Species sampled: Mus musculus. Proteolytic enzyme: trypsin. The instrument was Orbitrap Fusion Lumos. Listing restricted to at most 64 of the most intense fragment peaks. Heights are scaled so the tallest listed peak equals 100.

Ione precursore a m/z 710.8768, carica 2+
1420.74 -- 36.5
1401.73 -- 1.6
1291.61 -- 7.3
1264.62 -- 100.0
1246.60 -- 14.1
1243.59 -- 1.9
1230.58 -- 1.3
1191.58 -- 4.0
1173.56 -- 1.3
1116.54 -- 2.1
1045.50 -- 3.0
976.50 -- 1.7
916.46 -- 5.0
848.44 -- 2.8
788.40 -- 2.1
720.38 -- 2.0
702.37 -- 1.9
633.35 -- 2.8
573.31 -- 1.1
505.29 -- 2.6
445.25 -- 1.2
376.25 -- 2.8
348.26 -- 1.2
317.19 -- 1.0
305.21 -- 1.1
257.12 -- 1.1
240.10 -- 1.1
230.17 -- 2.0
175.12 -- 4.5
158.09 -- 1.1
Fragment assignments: y1+ = 175.12, y3+ = 317.19, y4+ = 445.25, y5+ = 573.31, y7+ = 788.40, y8+ = 916.46, y9+ = 1045.50, b1+ = 376.25, b2+ = 505.29, b3+ = 633.35, b4+ = 720.38, b5+ = 848.44, b6+ = 976.50, y1-NH3+ = 158.09, a1+ = 348.26, parent-NH3++ = 702.37, parent+ = 1420.74, intact tag = 305.21
Candidates, best first:
#1 [TMTpro]-AEQSQQQAAR | 99%
Chemical formula: C51[13C]7H98N18[15N]2O21; Calculated monoisotopic mass: 1419.7391 Da; Mass error: -0.0 ppm; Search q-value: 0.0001; Taxon: Mus musculus